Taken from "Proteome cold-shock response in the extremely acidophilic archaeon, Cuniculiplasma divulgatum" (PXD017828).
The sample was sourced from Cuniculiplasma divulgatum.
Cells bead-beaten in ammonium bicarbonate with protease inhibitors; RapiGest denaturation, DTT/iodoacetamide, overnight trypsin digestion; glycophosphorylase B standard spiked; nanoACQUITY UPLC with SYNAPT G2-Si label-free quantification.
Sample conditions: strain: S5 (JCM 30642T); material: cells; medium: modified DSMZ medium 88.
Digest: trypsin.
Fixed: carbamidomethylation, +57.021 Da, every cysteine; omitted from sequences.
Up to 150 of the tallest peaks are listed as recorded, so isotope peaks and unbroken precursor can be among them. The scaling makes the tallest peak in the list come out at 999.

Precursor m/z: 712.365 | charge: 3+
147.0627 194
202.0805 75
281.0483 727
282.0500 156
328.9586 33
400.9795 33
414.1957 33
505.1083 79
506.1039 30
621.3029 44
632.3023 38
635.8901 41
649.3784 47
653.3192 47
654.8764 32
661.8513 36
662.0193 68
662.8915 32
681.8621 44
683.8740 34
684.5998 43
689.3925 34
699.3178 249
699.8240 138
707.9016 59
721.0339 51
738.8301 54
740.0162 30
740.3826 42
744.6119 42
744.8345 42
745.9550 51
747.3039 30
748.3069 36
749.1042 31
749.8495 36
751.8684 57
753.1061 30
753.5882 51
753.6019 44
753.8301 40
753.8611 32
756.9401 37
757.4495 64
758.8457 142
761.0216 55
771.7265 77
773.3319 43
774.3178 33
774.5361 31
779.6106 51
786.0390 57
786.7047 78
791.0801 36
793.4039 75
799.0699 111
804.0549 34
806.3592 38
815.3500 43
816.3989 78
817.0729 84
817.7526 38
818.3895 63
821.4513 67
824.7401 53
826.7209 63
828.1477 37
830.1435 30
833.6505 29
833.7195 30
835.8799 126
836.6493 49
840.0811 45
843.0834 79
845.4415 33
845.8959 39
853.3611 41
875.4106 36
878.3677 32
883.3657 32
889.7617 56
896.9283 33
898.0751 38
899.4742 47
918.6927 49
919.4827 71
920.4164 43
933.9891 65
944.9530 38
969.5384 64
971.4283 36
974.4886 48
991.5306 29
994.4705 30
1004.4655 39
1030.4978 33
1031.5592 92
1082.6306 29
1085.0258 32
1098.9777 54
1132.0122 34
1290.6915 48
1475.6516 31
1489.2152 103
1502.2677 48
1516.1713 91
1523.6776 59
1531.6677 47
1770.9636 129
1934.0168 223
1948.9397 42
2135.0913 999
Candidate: SNYEEVAFLLLYGHLPNR
Est. probability: 90%
Monoisotopic mass: 2134.0847 Da
Cleavages seen: 6 of 17
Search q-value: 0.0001
Observed mass: 2134.073 Da
Peak identities: y8 at 969.5384, y9 +L at 1082.6306, y13++ at 756.9401, y14++ +E at 821.4513, y15 +E at 1770.9636, y16 +Y at 1934.0168, b2 +SN at 202.0805, p at 2135.0913